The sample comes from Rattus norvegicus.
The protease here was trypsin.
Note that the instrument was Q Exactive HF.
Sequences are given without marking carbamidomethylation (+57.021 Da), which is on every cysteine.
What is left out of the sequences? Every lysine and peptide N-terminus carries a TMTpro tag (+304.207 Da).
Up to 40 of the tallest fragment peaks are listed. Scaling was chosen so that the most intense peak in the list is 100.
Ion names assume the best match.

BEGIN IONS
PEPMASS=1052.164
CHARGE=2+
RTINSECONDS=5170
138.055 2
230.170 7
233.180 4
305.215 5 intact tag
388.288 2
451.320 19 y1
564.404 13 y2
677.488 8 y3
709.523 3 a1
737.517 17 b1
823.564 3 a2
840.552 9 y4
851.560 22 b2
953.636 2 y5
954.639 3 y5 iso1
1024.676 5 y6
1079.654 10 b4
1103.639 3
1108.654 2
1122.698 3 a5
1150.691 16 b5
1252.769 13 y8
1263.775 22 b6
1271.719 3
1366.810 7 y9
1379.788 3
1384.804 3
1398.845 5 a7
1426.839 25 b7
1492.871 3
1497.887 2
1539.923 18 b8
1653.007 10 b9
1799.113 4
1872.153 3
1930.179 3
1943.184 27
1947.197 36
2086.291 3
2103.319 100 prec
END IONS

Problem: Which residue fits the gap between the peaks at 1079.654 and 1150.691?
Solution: The separation is 71.037, consistent with alanine (A) at residue mass 71.037.

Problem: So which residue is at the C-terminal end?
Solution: K, that is, lysine.

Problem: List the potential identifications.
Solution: KNPMALYILK [confident, 99%]